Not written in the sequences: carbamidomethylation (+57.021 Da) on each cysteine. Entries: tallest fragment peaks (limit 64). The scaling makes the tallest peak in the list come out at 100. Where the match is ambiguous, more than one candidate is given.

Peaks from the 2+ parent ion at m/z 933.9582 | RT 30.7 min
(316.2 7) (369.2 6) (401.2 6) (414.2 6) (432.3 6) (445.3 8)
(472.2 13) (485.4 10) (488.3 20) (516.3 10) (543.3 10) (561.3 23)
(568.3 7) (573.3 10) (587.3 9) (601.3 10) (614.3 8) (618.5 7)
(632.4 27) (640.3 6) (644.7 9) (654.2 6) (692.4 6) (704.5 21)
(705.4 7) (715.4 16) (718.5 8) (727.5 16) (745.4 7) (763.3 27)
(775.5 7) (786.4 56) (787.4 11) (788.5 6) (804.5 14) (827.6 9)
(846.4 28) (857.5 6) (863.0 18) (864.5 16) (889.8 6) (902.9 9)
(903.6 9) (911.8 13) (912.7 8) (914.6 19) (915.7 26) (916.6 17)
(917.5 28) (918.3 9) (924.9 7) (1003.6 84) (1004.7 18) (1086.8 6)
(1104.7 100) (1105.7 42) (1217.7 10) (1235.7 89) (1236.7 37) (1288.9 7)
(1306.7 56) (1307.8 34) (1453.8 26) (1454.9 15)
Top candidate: AAAEAFAMTAPMSEGVGKK
P(correct): 0.99
Also possible: none
Modifications: none; Calculated monoisotopic mass: 1865.9016 Da; Mass error: +0.2 ppm; Bond coverage: 9 of 18; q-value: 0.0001; Neutral mass: 1865.902 Da
Identified fragments:
  1104.7 y11
  1235.7 y12
  1003.6 y10
  1306.7 y13
  1105.7 y11 isotope
  1236.7 y12 isotope
  1307.8 y13 isotope
  917.5 b10-H2O
  846.4 b9-H2O
  632.4 b7
  763.3 b8
  1453.8 y14
  561.3 b6
  704.5 y7
  488.3 y5
  914.6 y9-H2O
  1004.7 y10 isotope
  863.0 y17 2+
  864.5 b9
  727.5 y14 2+
  1454.9 y14 isotope
  543.3 b6-H2O
  1217.7 y12-H2O
  918.3 b10-H2O isotope
  827.6 y16 2+
  614.3 b7-H2O
  718.5 y14-H2O 2+
  924.9 precursor-H2O 2+
  618.5 y12 2+
  705.4 y7 isotope
  745.4 b8-H2O
  1288.9 y13-H2O
  414.2 b5
  654.2 y13 2+

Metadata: The sample was obtained from Trypanosoma brucei brucei TREU927. Recorded for this sample: strain: TREU927; material: affinity-purified mitoribosomal small subunit assembly intermediate. Digestion protease: trypsin. Measurements were performed with LTQ Orbitrap Elite as the instrument. Fragment masses are of low resolution, good to about 0.5 m/z.